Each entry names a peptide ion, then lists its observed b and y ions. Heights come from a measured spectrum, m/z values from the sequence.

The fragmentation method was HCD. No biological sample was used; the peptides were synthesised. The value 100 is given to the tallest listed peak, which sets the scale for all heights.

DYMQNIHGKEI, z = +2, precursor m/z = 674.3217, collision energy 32
- 132.102  13 = y1+
- 261.145  5 = y2+
- 279.098  100 = b2+
- 389.239  13 = y3+
- 410.138  18 = b3+
- 446.261  44 = y4+
- 535.277  29 = y9++
- 538.197  7 = b4+
- 583.320  60 = y5+
- 608.774  21 = b10++
- 616.808  11 = y10++
- 652.240  11 = b5+
- 696.404  13 = y6+
- 765.324  10 = b6+
- 810.447  32 = y7+
- 902.383  9 = b7+
- 938.505  21 = y8+
- 959.404  4 = b8+
- 1069.546  25 = y9+
- 1087.499  6 = b9+

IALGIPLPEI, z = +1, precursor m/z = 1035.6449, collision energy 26
- 355.234  27 = b4+
- 358.197  77 = y3+
- 468.318  18 = b5+
- 471.281  7 = y4+
- 565.371  31 = b6+
- 568.334  100 = y5+
- 678.455  19 = b7+
- 681.418  10 = y6+
- 904.550  8 = b9+
- 922.561  6 = y9+

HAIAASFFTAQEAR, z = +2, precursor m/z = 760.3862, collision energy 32
- 175.119  13 = y1+
- 209.103  100 = b2+
- 246.156  20 = y2+
- 322.187  24 = b3+
- 393.224  11 = b4+
- 464.262  10 = b5+
- 675.342  7 = y6+
- 822.410  10 = y7+
- 969.479  13 = y8+
- 1017.515  5 = b10+
- 1056.511  31 = y9+
- 1127.548  36 = y10+
- 1145.574  10 = b11+
- 1198.585  63 = y11+
- 1311.669  80 = y12+
- 1382.706  24 = y13+